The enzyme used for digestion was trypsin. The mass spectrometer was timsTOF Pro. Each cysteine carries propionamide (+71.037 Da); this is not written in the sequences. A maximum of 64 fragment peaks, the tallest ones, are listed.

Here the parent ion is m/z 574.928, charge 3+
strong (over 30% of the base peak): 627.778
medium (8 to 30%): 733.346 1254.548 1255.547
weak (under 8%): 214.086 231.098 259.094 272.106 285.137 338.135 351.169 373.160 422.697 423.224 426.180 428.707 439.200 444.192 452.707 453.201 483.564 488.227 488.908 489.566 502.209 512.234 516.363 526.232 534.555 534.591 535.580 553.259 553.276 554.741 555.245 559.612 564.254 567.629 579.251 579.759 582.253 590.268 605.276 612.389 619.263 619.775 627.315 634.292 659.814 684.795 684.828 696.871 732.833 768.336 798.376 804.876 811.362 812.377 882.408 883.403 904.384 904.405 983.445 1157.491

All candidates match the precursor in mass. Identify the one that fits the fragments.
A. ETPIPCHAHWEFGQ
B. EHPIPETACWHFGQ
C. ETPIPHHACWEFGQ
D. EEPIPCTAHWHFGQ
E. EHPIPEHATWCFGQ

EEPIPCTAHWHFGQ (D). For the b and y ions, the match counts are 2 for A, 2 for B, 2 for C, 11 for D and 1 for E.

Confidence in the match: 0.99
Ions assigned: y3+ 351.169, y4+ 488.227, y6+ 811.362, y7+ 882.408, y8+ 983.445, y9+ 1157.491, y9++ 579.251, y10+ 1254.548, y10++ 627.778, y12++ 732.833, b2+ 259.094, y10-NH3++ 619.263, b3-H2O+ 338.135, a2+ 231.098, internal-PC 272.106, internal-HF 285.137, internal-PCTA 444.192, y10+ 13C 1255.547